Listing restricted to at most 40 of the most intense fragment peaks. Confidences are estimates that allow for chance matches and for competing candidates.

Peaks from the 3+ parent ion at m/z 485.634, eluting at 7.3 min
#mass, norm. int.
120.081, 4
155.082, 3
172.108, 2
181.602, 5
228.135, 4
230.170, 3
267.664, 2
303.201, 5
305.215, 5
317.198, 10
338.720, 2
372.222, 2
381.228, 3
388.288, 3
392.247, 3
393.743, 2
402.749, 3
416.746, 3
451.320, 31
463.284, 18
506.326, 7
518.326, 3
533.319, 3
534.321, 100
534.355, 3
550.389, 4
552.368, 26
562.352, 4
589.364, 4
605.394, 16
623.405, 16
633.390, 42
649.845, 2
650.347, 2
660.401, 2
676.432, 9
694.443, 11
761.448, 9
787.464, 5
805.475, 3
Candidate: (tmtpro)-AAAAATAATK(tmtpro) [high]
PTMs: a TMTpro tag on the N-terminus and a TMTpro tag on K10; Calculated monoisotopic mass: 1453.8750 Da; Intensity explained: 37%; Cleavages seen: 7 of 9; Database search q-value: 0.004; From protein: Very-long-chain (3R)-3-hydroxyacyl-CoA dehydratase 2 (Hacd2, Q9D3B1); Taxon: Mus musculus; Stretches of unproven order: A1-A3
Fragment ions: 451.32 (y1), 552.37 (y2), 623.41 (y3), 694.44 (y4), 518.33 (b3), 589.36 (b4), 660.40 (b5), 761.45 (b6), 534.36 (y2-H2O), 605.39 (y3-H2O), 303.20 (y3-H2O++), 676.43 (y4-H2O), 338.72 (y4-H2O++), 305.22 (whole tag)

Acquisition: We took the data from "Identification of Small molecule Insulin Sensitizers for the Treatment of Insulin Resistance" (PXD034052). Biological source: Mus musculus. Conditions of this sample: multiplex: pooled TMTpro-16plex channels of mixed experimental conditions. Proteolysis was carried out with trypsin. Precursors were fragmented using HCD; instrument: Orbitrap Eclipse.